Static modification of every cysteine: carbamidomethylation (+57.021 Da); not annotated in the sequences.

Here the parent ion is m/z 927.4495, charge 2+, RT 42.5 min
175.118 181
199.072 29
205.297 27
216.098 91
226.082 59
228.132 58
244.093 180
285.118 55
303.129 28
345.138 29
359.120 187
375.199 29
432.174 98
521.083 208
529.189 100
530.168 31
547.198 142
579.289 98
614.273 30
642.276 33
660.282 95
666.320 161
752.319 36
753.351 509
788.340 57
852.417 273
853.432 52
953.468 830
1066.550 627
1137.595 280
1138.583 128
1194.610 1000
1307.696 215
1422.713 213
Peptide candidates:
1) STNEDLGAITVSSGFAER | almost certain
Mods: none
Elemental formula: C77H124N22O31
Precursor mass error: +2.2 ppm
Bond coverage: 13 of 17
Protein: diguanylate cyclase (dgcB, A0A0H3CAN8)
Position in protein: 295-312
Residues the ladder does not order: S1-N3, G14-F15, A16-E17
Fragment matches: {"y1": 175.118, "y3": 375.199, "y5": 579.289, "y6": 666.320, "y7": 753.351, "y8": 852.417, "y9": 953.468, "y10": 1066.550, "y11": 1137.595, "y12": 1194.610, "y13": 1307.696, "y14": 1422.713, "b3": 303.129, "b4": 432.174, "b5": 547.198, "b6": 660.282, "b8": 788.340, "b3-H2O": 285.118, "b5-H2O": 529.189, "b5-NH3": 530.168, "b6-H2O": 642.276, "int. TN": 216.098, "int. NE-H2O": 226.082, "int. NE": 244.093, "int. TNE": 345.138, "int. NED": 359.120}

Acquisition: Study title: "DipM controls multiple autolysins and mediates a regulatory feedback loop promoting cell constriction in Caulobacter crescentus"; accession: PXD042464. The sample material stems from Caulobacter vibrioides. Conditions of this sample: strain: NA1000 derivative; material: cells; extract: anti-FLAG co-immunoprecipitation after formaldehyde crosslinking. Digestion protease: trypsin. Instrument: Q Exactive Plus, HCD.